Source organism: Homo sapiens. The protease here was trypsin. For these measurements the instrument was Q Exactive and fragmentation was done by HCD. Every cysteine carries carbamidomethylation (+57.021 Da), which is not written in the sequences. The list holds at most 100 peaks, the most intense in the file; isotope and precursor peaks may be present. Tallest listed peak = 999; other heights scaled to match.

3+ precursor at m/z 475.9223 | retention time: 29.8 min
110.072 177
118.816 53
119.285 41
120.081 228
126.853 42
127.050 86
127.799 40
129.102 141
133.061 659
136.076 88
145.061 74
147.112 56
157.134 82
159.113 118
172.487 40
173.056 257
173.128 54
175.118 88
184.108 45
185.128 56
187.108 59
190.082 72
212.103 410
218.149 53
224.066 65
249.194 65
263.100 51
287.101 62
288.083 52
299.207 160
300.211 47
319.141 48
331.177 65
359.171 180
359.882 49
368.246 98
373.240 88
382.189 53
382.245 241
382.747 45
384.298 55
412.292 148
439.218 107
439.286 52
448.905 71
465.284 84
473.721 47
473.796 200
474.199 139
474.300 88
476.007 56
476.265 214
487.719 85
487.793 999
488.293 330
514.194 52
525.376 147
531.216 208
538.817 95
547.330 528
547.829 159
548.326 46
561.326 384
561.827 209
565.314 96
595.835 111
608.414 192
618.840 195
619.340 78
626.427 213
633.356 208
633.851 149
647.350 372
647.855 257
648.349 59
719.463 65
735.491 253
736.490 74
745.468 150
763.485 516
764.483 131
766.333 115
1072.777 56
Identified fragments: none made
Rank 1: not identified